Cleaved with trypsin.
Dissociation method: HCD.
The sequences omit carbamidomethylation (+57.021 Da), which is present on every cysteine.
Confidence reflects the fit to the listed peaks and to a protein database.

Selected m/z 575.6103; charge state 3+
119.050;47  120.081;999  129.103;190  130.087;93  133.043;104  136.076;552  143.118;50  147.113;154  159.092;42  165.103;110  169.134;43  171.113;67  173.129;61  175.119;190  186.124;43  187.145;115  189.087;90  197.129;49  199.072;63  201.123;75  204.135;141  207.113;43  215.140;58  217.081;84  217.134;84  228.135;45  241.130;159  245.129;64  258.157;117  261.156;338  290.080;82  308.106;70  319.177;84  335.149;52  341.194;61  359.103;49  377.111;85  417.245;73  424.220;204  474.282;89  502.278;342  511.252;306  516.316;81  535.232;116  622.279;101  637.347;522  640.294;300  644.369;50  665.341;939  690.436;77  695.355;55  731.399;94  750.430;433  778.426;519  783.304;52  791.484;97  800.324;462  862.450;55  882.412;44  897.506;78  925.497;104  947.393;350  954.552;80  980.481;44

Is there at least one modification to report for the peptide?
Negative.

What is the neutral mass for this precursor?
That works out to 1723.809 Da: (m/z − 1.00728) × 3.

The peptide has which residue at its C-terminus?
Lysine, written K.

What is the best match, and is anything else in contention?
- TRPFYIFCESYGGK (prob. 0.99)

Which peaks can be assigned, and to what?
120.081 is imm. F; 129.103 is y1-H2O; 130.087 is y1-NH3; 133.043 is imm. C(cam); 136.076 is imm. Y; 147.113 is y1; 186.124 is y2-H2O; 189.087 is int. ES-CO; 199.072 is int. ES-H2O; 204.135 is y2; 217.081 is int. ES; 217.134 is int. PF-CO; 241.130 is b2-NH3; 245.129 is int. PF; 258.157 is b2; 261.156 is y3; 290.080 is int. CE; 308.106 is int. FC; 359.103 is int. CES-H2O; 377.111 is int. CES; 424.220 is y4; 474.282 is a4; 502.278 is b4; 511.252 is y5; 622.279 is y6-H2O; 637.347 is a5; 640.294 is y6; 665.341 is b5; 750.430 is a6; 778.426 is b6; 783.304 is y7-NH3; 800.324 is y7; 897.506 is a7; 925.497 is b7; 947.393 is y8

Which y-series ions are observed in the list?
y1, y2, y3, y4, y5, y6, y7 and y8.

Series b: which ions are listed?
b2, b4, b5, b6 and b7.